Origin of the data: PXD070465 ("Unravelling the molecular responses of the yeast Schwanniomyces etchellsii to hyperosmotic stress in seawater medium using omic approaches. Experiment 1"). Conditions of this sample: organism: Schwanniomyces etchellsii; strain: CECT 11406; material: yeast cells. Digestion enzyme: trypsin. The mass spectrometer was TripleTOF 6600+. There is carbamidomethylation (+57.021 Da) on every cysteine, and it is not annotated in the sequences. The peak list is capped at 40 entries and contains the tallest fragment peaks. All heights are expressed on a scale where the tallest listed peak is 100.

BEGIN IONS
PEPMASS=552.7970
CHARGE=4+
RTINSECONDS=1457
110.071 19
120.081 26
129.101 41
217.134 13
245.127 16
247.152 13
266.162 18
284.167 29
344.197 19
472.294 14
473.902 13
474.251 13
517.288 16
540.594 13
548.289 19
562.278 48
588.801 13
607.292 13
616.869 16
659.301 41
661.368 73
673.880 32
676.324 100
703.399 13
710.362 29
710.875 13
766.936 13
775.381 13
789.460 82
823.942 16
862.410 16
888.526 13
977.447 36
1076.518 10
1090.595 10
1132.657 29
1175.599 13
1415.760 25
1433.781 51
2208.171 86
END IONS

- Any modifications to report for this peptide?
  No, there is none to report.

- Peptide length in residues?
  Residue count: 18.

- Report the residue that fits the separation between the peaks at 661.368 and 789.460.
  Gap 128.092: lysine (K), residue mass 128.095.

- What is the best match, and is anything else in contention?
  YREVLKPFVVDSVNFMHK (prob. 99%)

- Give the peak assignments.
  284.167 y2; 562.278 y4; 676.324 y5; 775.381 y6; 862.410 y7; 977.447 y8; 1076.518 y9; 1175.599 y10; 710.362 y12++; 473.902 y12+++; 548.289 b4; 661.368 b5; 789.460 b6; 517.288 b8++; 1132.657 b9; 673.880 b11++; 1433.781 b12; 766.936 b13++; 823.942 b14++; 129.101 y1-H2O; 266.162 y2-H2O; 659.301 y5-NH3; 1415.760 b12-H2O; 2208.171 precursor; 217.134 internal PF-CO; 245.127 internal PF; 344.197 internal PFV; 472.294 internal KPFV; 110.071 immonium H; 120.081 immonium F

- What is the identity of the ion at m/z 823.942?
  The annotation at m/z 823.942 is b14++, which stands for the first 14 residues (YREVLKPFVVDSVN), charge 2+.

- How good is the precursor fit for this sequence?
  Expected m/z 552.7963; deviation +1.2 ppm.

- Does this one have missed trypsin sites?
  Cleavage did not occur after R2; the total is 1.